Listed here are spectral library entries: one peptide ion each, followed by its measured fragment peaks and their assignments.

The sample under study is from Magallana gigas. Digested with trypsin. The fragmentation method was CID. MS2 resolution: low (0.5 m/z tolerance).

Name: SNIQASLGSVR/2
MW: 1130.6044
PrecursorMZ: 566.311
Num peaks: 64
175.1 8 y1
202.2 13 b2
251.1 7
315.3 15 b3
361.3 25 y3
418.3 49 y4
426.5 11
437.3 17
443.4 9 b4
447.9 30
466.0 24 y9(2+)
476.4 9
484.3 12
490.3 16
497.4 16 b5-17
513.8 7 y10-18(2+)
514.4 14
517.6 7
522.0 29
527.5 8
528.1 92
531.4 19 y5
539.7 9
544.1 10
546.3 8
547.6 23
548.4 36
549.0 56
550.8 13
551.8 10
553.2 13
554.3 33
555.0 19
556.7 51
557.7 100 p-18(2+)
577.5 8
584.4 9 b6-17
601.4 7
613.5 10
617.6 11
618.5 47 y6
655.7 8
661.6 9
670.5 22
678.3 19
689.5 62 y7
690.5 8 y7 M+1
696.4 19 b7-18
697.4 13
705.5 9
708.4 9
710.2 38
714.4 16 b7
725.7 8
734.6 9
753.5 9 b8-18
754.5 9 b8-17
771.4 12 b8
817.5 63 y8
825.5 9
858.3 8
901.5 7
912.5 15
930.6 13 y9
Estimated confidence: secure, 99%